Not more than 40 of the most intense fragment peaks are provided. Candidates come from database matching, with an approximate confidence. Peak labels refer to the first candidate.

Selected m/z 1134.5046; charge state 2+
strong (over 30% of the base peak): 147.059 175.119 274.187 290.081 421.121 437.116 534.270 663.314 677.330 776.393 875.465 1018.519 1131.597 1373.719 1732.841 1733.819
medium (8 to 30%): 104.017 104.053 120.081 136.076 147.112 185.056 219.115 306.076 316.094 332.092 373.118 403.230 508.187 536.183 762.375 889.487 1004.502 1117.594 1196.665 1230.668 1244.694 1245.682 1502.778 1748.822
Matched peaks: 175.119 y1 +R; 274.187 y2 +V; 403.230 y3 +E; 534.270 y4 +M; 663.314 y5 +E; 762.375 y6 +V; 875.465 y7 +L; 1018.519 y8 +E[+14.0157]; 1131.597 y9 +L; 1244.694 y10 +L; 1373.719 y11 +E; 1502.778 y12 +E; 1732.841 y14 +DD; 290.081 b2 +C[+71.0371]D; 437.116 b3 +M[+15.9949]; 536.183 b4 +V; 373.118 b3-CH4SO; 147.059 a1; 508.187 a4; 104.053 immonium M
Plausible peptides:
1) C[+71.0371]DM[+15.9949]VDDEELLE[+14.0157]LVEMEVR - 25%
2) C[+71.0371]DM[+15.9949]VDDEELLELVE[+14.0157]MEVR - 10%
The doubt is over which residue is modified.

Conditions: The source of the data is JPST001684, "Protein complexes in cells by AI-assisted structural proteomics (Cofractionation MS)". Organism(s): Bacillus subtilis subsp. subtilis str. 168. The sample: strain: 168. enzyme=trypsin. The experiment used Q Exactive as its mass spectrometer.